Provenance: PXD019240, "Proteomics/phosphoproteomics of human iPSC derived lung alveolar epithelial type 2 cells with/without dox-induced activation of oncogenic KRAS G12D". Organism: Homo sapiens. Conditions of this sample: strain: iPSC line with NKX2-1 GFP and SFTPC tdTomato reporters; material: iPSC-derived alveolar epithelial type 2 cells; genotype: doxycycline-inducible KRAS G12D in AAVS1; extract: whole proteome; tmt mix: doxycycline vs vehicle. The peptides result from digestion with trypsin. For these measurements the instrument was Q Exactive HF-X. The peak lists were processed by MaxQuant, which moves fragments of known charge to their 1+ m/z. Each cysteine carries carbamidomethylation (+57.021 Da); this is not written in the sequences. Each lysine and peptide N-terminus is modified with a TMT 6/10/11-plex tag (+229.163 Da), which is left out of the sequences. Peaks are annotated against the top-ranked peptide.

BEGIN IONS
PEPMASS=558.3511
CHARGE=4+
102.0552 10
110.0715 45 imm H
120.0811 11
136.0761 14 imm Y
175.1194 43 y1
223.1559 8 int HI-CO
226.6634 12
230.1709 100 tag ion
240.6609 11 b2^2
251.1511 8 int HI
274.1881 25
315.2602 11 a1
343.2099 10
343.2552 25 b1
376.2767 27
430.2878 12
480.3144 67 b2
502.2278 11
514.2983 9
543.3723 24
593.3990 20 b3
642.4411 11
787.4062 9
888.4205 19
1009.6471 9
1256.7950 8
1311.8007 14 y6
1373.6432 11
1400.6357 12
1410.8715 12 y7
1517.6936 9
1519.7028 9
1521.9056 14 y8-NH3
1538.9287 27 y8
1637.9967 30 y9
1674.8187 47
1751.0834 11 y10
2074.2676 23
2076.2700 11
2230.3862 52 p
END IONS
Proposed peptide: LHIVQVVCKKYR [0.99]
Modified residues: only the fixed ones
Formula: C94[13C]12H179N24[15N]3O22S
Calculated mass: 2229.3752 Da
Mass error: +0.0 ppm
Explained intensity: 61%
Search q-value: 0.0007
Source protein: Chloride intracellular channel protein 1 (CLIC1, O00299)
Protein positions: 184-195
Measured neutral mass: 2229.375 Da
Residues whose order the peaks leave open: V7-Y11